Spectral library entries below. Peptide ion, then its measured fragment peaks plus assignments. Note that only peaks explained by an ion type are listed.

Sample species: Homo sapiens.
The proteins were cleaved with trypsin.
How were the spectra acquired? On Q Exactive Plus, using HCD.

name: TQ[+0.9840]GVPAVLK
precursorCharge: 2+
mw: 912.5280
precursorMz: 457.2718
Mz: [129.1026, 130.0866, 147.1132, 157.0990, 159.0766, 169.0976, 169.1342, 187.0718, 197.1291, 203.1027, 213.0866, 231.0978, 254.1495, 260.1979, 264.1820, 268.1656, 270.1082, 288.1200, 325.1887, 359.2645, 381.2508, 527.3564, 626.4292, 683.4457, 812.4916]
relInt: [17, 6, 13, 4, 6, 15, 4, 4, 6, 100, 4, 47, 4, 14, 13, 33, 5, 36, 9, 9, 12, 89, 4, 60, 9]
annotation: ["y1-H2O", "y1-NH3", "y1", "int(GV)", "int(Q[+0.9840]G-CO)", "int(PA)", "int(VP-CO)", "int(Q[+0.9840]G)", "int(VP)", "a2", "b2-H2O", "b2", "int(GVP)", "y2", "y5²⁺", "int(VPA)", "b3-H2O", "b3", "int(GVPA)", "y3", "int(PAVL)", "y5", "y6", "y7", "y8"]
Assignment confidence: near certain, 99%